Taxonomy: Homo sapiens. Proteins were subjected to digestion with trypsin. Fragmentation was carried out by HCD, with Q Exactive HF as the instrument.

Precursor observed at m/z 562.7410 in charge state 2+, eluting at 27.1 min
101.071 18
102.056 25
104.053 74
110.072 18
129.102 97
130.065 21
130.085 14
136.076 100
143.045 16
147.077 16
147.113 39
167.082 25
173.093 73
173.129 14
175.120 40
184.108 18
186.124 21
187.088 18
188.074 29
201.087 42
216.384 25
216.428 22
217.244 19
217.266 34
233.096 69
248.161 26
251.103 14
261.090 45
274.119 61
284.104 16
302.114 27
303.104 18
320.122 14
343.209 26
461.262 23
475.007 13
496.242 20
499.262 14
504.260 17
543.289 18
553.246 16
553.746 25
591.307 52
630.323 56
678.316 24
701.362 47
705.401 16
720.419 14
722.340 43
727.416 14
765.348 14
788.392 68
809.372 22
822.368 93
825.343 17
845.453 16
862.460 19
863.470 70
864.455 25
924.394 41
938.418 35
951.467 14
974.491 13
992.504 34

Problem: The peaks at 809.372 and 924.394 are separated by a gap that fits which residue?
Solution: A gap of 115.022 fits aspartate (D), residue mass 115.027.

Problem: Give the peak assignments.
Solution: y1 +K at 147.113, y4 +GYE at 496.242, y6 +PE at 722.340, y7 +S at 809.372, y8 +D at 924.394, b2 +AE at 201.087, y1-18 at 129.102, y1-17 at 130.085, a2 at 173.093, parent-18^2+ at 553.746, imm E at 102.056, imm Y at 136.076

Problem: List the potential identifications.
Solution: AEDSPEGYEK [99%]